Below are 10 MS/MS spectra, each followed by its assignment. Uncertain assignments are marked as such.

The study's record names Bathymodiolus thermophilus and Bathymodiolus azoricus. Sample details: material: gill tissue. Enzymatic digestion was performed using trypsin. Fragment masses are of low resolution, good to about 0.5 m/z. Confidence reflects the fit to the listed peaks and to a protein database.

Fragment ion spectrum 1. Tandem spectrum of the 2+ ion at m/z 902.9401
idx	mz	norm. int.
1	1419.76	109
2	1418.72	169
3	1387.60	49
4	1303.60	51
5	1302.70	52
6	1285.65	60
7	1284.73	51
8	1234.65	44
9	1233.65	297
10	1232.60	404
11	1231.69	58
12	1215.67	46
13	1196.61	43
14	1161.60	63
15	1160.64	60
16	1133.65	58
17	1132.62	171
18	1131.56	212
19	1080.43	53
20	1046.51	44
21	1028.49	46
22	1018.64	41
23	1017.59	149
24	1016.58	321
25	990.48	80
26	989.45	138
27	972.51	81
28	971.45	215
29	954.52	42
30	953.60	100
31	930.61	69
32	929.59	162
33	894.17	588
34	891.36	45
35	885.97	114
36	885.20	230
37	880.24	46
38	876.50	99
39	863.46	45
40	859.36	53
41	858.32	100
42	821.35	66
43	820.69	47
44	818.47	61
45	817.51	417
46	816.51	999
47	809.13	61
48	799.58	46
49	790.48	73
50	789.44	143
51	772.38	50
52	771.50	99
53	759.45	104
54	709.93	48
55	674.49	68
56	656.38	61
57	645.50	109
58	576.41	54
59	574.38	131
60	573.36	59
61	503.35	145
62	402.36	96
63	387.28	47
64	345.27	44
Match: unassigned

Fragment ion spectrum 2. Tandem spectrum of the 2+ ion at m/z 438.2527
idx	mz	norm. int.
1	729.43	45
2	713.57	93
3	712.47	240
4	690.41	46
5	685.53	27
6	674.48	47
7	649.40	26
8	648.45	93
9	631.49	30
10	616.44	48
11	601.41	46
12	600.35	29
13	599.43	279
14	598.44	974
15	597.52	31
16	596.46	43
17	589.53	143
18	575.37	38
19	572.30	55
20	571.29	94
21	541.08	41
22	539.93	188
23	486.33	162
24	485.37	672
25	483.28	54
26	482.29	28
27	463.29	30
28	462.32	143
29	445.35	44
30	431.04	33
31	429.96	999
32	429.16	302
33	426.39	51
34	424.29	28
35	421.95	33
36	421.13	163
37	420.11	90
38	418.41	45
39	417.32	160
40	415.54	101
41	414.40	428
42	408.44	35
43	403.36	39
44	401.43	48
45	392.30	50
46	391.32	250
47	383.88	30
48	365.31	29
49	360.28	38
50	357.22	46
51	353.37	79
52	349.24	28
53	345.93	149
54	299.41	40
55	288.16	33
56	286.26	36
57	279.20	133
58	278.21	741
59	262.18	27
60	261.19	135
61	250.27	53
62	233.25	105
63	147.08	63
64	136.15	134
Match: YNLAGPIK
Assignment confidence: 95%
Fragment annotation:
ion	m/z
a2	250.27
b2-NH3	261.19
b2	278.21
y3	357.22
b3	391.32
b3 M+1	392.30
y4	414.40
y4 M+1	415.54
precursor-H2O^2+	429.16
b4-NH3	445.35
b4	462.32
b4 M+1	463.29
y5	485.37
y5 M+1	486.33
y6	598.44
y6 M+1	599.43
b6	616.44
y7	712.47
y7 M+1	713.57
b7	729.43

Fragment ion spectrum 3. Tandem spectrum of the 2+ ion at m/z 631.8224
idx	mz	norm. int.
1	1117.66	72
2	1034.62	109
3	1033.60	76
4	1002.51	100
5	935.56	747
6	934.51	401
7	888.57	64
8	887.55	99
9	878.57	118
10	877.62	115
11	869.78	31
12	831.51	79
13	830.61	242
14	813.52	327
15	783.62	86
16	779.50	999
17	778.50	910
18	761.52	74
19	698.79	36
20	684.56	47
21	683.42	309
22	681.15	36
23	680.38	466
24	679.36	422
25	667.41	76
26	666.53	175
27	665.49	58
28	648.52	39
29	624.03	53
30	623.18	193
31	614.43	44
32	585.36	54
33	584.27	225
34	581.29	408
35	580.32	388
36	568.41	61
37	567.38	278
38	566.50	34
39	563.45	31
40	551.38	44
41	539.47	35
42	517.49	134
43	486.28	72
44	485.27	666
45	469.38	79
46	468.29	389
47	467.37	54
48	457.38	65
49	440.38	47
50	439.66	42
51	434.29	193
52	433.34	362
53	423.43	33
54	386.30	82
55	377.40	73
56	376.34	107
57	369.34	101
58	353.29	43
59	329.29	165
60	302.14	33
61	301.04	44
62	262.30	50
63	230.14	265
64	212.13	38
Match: unassigned

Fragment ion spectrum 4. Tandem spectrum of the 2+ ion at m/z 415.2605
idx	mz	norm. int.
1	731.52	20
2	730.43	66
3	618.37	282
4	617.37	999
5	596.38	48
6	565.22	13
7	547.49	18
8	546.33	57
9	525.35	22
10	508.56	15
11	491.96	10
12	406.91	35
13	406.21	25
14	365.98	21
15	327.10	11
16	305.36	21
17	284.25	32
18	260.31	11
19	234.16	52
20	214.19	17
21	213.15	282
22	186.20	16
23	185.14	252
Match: VLAQLASK
Assignment confidence: 85%
Other possibilities: something unlisted (confidence 15%)
Fragment annotation:
ion	m/z
a2	185.14
b2	213.15
y2	234.16
b3	284.25
y3	305.36
y7^2+	365.98
precursor-H2O^2+	406.21
b5	525.35
y5	546.33
y5 M+1	547.49
b6	596.38
y6	617.37
y6 M+1	618.37
y7	730.43
y7 M+1	731.52

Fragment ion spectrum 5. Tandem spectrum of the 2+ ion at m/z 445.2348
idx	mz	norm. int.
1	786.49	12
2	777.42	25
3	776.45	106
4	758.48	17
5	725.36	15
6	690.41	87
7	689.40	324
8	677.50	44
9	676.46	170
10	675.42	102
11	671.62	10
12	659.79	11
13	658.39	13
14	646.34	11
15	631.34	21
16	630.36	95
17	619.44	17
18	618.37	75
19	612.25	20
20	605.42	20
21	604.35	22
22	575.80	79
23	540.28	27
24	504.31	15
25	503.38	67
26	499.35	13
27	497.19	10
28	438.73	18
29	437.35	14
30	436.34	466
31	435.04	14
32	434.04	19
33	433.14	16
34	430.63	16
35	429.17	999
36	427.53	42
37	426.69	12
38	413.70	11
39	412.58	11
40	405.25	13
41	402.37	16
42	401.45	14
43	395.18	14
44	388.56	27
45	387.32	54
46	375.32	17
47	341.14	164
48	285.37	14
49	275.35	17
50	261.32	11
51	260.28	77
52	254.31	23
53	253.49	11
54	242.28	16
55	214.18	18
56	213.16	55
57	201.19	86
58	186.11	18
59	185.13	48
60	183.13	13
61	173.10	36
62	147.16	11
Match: LSADGADIK
Assignment confidence: 95%
Fragment annotation:
ion	m/z
a2	173.10
b2	201.19
b3-H2O	254.31
y2	260.28
b4	387.32
precursor-H2O^2+	436.34
y5	503.38
y5 M+1	504.31
b7-H2O	612.25
y6	618.37
y6 M+1	619.44
b7	630.36
b7 M+1	631.34
y7	689.40
y7 M+1	690.41
y8	776.45
y8 M+1	777.42

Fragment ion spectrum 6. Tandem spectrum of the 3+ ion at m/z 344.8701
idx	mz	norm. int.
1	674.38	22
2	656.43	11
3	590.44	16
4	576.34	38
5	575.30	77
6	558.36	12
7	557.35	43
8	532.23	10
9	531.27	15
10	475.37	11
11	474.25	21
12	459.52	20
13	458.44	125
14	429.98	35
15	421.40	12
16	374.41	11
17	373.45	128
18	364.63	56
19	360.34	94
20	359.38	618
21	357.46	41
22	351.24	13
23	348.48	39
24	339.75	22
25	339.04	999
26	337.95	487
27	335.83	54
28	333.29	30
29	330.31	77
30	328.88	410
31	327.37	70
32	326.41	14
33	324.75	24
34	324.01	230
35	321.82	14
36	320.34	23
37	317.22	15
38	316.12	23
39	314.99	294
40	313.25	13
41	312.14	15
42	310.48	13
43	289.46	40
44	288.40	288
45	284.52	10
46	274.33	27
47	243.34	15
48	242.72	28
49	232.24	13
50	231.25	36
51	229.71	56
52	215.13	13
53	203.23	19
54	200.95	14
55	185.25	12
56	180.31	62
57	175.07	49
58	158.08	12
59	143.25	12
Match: unassigned

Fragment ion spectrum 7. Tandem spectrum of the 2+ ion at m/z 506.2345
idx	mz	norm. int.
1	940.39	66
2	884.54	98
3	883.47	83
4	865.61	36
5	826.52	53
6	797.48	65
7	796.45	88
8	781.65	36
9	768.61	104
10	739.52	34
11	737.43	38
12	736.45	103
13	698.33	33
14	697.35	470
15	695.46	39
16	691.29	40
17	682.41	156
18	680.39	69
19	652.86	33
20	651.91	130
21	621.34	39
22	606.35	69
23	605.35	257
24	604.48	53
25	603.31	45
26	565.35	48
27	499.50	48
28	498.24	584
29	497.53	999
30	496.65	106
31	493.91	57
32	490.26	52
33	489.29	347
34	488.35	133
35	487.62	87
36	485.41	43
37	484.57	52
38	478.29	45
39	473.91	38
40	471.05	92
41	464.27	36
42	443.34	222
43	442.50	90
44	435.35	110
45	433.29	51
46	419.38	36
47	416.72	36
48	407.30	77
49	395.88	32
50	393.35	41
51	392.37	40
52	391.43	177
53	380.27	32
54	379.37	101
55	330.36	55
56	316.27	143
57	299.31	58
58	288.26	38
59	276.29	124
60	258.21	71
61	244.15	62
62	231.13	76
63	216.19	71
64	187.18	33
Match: AGDYTIDEK
Assignment confidence: 90%
Fragment annotation:
ion	m/z
a3	216.19
b3	244.15
y2-H2O	258.21
y2	276.29
a4	379.37
y3	391.43
y3 M+1	392.37
b4	407.30
y7^2+	442.50
y8^2+	471.05
precursor-H2O^2+	497.53
b6-H2O	603.31
y5	605.35
y5 M+1	606.35
b6	621.34
b7	736.45
b7 M+1	737.43
y6	768.61
y7	883.47

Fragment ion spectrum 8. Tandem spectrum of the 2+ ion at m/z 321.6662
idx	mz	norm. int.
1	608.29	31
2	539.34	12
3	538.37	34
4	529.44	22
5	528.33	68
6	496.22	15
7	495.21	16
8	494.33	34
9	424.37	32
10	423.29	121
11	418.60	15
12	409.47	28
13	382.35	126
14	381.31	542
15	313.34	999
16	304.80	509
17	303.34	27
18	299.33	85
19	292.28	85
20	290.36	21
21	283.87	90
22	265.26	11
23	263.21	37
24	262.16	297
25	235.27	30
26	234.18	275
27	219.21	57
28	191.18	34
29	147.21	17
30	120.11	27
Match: no peptide assigned

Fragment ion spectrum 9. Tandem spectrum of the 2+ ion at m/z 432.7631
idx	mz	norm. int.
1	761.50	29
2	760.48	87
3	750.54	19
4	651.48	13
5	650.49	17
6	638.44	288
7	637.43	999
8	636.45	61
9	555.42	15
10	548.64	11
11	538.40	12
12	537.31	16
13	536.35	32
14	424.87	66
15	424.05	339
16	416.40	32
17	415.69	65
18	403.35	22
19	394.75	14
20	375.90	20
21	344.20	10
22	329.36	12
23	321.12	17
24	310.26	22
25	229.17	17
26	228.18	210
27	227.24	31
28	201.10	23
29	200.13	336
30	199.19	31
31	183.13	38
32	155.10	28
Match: NITLLYK
Assignment confidence: 65%
Other possibilities: something unlisted (confidence 35%)
Fragment annotation:
ion	m/z
a2	200.13
b2	228.18
y2	310.26
y6^2+	375.90
precursor-H2O^2+	424.05
y4	536.35
b5	555.42
y5	637.43
y5 M+1	638.44

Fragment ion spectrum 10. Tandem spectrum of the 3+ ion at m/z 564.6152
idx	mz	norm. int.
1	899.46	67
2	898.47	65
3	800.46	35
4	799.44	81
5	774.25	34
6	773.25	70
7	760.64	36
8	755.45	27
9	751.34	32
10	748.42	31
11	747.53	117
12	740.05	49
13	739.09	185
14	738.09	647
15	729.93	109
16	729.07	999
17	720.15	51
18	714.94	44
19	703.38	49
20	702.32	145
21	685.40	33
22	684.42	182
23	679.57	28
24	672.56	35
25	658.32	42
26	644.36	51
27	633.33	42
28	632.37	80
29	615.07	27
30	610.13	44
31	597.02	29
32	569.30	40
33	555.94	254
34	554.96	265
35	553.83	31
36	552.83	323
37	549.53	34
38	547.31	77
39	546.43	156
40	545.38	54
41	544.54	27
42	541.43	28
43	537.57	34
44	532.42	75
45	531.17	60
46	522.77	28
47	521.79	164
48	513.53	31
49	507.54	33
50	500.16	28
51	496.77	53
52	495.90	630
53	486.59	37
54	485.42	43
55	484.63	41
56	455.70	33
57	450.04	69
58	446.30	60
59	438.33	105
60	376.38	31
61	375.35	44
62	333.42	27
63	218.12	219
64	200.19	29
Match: ESEKIDDKDSVIDAK
Assignment confidence: 99%
Fragment annotation:
ion	m/z
y2-H2O	200.19
y2	218.12
y8^2+	438.33
y4	446.30
y9^2+	495.90
b9-H2O^2+ or y14^3+	521.79
y5	545.38
b5-H2O	569.30
y6	632.37
y6 M+1	633.33
b6-H2O	684.42
b6	702.32
b6 M+1	703.38
b13-H2O^2+	729.07
b13^2+	738.09
y7	747.53
y7 M+1	748.42
b7-H2O	799.44
b7-H2O M+1	800.46